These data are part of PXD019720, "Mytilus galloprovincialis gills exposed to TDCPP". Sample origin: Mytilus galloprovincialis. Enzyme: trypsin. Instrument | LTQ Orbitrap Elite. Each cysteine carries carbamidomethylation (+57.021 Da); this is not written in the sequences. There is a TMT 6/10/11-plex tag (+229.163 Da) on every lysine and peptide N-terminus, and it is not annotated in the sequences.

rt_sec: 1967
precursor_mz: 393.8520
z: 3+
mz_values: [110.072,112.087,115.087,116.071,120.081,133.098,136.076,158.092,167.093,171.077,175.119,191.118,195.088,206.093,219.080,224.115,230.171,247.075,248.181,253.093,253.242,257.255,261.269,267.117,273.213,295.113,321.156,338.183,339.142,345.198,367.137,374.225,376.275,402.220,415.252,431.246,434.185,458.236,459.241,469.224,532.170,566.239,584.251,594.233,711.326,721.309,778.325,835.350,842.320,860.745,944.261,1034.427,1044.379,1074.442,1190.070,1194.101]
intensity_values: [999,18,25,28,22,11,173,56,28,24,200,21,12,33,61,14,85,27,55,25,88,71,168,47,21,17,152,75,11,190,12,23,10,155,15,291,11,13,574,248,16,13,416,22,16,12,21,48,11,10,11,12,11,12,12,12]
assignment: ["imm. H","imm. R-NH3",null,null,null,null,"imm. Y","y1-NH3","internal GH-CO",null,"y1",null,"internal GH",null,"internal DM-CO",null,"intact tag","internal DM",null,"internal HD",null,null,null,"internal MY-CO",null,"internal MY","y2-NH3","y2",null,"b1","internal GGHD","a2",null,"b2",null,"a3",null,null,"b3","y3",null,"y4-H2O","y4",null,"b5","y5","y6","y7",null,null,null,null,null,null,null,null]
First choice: N[Deamidated]GGHDMYR (confidence 99%)
Chemical formula: C46[13C]4H75N14[15N]O16S
Monoisotopic mass: 1178.5341 Da
Explained intensity: 84%
Bonds covered: 7 of 7
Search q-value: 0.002
Protein: Uncharacterized protein (MGAL_10B030133, A0A8B6GHG6)
Species: Mytilus galloprovincialis
Neutral mass: 1178.534 Da